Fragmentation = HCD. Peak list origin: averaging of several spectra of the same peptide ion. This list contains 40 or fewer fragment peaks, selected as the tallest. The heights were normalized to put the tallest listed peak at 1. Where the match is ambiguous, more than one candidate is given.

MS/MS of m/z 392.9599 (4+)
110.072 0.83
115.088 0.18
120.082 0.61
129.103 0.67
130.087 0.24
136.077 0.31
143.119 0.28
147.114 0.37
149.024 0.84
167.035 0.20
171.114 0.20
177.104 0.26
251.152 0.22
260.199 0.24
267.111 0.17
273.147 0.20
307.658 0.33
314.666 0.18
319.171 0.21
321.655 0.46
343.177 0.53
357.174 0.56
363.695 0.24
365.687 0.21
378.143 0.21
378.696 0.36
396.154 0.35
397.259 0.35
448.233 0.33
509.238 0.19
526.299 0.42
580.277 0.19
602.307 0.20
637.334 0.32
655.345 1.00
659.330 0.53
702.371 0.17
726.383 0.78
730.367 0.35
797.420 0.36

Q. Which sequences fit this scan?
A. {"LGFRSPNAAEEHLK": 0.99}

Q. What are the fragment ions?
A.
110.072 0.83 [immonium H]
115.088 0.18 [?]
120.082 0.61 [immonium F]
129.103 0.67 [y1-18]
130.087 0.24 [y1-17]
136.077 0.31 [?]
143.119 0.28 [a2]
147.114 0.37 [y1]
149.024 0.84 [?]
167.035 0.20 [?]
171.114 0.20 [b2]
177.104 0.26 [?]
251.152 0.22 [int HL]
260.199 0.24 [y2]
267.111 0.17 [int EH]
273.147 0.20 [?]
307.658 0.33 [?]
314.666 0.18 [?]
319.171 0.21 [y5-18(2+)]
321.655 0.46 [?]
343.177 0.53 [?]
357.174 0.56 [?]
363.695 0.24 [y6(2+)]
365.687 0.21 [?]
378.143 0.21 [int EEH-18]
378.696 0.36 [?]
396.154 0.35 [int EEH]
397.259 0.35 [y3]
448.233 0.33 [int GFRS]
509.238 0.19 [int EEHL]
526.299 0.42 [y4]
580.277 0.19 [?]
602.307 0.20 [?]
637.334 0.32 [y5-18]
655.345 1.00 [y5]
659.330 0.53 [?]
702.371 0.17 [?]
726.383 0.78 [y6]
730.367 0.35 [?]
797.420 0.36 [y7]

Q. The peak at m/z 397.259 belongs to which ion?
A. Identity of m/z 397.259: y3 - the last 3 residues (HLK), charge 1+.

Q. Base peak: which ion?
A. The m/z 655.345 peak is y5, meaning the last 5 residues (EEHLK), charge 1+.

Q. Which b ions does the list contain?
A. b2.

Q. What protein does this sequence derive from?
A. LexA repressor (lexA, P0A7C2), residues 35 to 48.